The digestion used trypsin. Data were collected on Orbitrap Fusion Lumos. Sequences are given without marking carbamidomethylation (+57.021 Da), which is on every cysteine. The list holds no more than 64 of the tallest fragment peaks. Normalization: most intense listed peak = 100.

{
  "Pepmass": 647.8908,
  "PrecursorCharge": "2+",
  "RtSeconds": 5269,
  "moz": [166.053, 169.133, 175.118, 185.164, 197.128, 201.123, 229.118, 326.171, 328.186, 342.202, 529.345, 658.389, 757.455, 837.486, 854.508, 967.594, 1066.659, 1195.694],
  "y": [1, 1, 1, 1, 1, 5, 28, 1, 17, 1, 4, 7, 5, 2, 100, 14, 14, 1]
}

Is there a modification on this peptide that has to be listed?
No, none.

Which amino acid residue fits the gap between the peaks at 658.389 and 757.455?
The spacing of 99.066 matches valine (V), whose residue mass is 99.068.

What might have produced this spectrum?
{"VEVLPVEIQIR": "99%"}

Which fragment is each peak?
854.508  y7
229.118  b2
328.186  b3
967.594  y8
1066.659  y9
658.389  y5
201.123  a2
757.455  y6
529.345  y4
837.486  y7-NH3
326.171  internal-PVE
169.133  internal-PV-CO
342.202  internal-EVL
197.128  internal-PV
175.118  y1
1195.694  y10

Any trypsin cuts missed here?
Count: 0.

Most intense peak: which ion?
The peak at m/z 854.508 is the ion y7, which here means the last 7 residues (PVEIQIR), charge 1+.

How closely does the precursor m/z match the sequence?
Expected m/z 647.8901; deviation +1.1 ppm.

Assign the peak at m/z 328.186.
The ion b3 gives the peak at m/z 328.186; it corresponds to the first 3 residues (VEV), charge 1+.